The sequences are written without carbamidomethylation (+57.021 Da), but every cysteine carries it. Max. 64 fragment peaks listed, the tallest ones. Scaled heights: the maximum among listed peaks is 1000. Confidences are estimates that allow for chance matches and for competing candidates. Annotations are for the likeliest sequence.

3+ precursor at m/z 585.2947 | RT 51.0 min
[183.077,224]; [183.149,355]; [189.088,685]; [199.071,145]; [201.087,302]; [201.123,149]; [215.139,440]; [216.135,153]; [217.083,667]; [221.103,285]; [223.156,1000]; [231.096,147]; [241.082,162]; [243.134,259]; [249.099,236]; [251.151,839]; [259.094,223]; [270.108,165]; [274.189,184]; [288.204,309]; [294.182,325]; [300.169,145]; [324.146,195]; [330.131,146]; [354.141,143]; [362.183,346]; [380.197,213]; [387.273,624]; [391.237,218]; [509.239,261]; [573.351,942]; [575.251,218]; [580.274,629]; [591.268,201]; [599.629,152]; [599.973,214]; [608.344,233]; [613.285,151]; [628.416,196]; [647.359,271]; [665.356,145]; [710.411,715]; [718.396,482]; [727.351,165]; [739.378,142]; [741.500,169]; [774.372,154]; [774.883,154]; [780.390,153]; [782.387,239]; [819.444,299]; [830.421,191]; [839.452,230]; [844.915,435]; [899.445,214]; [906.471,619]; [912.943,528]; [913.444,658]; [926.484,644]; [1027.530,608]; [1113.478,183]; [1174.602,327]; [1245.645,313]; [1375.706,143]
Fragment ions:
274.19: y2 +VR
387.27: y3 +L
573.35: y4 +W
710.41: y5 +H
839.45: y6 +E
926.48: y7 +S
1027.53: y8 +T
1174.60: y9 +F
1245.65: y10 +A
251.15: b2 +HL
380.20: b3 +E
509.24: b4 +E
580.27: b5 +A
727.35: b6 +F
591.27: b10²⁺
362.18: b3-H2O
223.16: a2
330.13: int. EEA
354.14: int. SEH
Leading candidate: HLEEAFTSEHWLVR
Match confidence: 0.99
Modified residues: none; Chemical formula: C80H116N22O23; Theoretical neutral mass: 1752.8584 Da; Precursor error: +2.2 ppm; Bonds covered: 11 of 13; Species: Homo sapiens

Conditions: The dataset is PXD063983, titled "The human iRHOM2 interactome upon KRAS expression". The biological source of the sample is Homo sapiens. Conditions of this sample: material: cells (anti-HA immunoprecipitate); genotype: HA-iRhom2 wild type; treatment: GFP control; medium: DMEM high glucose with 10% FBS; extract: anti-HA pull-down, on-bead tryptic digest. The digesting enzyme was trypsin. The instrument was Q Exactive, and the fragmentation method was HCD.